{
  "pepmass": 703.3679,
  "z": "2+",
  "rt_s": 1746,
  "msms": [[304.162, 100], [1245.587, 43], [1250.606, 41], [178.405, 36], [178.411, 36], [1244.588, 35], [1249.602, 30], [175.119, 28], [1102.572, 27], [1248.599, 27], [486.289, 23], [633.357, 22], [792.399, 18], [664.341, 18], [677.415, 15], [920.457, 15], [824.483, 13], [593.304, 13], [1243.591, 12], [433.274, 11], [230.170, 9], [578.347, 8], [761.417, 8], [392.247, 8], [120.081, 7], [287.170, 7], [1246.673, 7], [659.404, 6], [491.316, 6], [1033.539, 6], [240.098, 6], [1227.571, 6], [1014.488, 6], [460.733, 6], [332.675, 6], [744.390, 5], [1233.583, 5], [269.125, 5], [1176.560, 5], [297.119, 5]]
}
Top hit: [+304.2071]-SVSVFYDER, probability 0.99
Modifications: a TMTpro tag on the N-terminus
Calculated monoisotopic mass: 1404.7210 Da
Termini: one end was not made by the enzyme
Residues the ladder does not order: Y6-D7
Peak labels:
175.12	y1
304.16	y2
1014.49	y8
392.25	b1
491.32	b2
578.35	b3
677.42	b4
824.48	b5
1102.57	b7
659.40	b4-H2O
120.08	immonium F

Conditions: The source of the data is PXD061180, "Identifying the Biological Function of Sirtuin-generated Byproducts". The sample analysed here came from Homo sapiens. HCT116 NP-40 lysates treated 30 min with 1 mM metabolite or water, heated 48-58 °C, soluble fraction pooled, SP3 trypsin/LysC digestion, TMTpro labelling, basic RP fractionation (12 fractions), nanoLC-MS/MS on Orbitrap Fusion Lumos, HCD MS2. Recorded for this sample: strain: HCT116; material: cell lysate; extract: soluble fraction after 48-58 °C heat gradient; multiplexed treatments: water control, O-acetyl-ADP-ribose, ADP-ribose, nicotinamide, NAD, AMP (1 mM each). The protease here was trypsin. Which instrument and fragmentation? Orbitrap Fusion Lumos and HCD.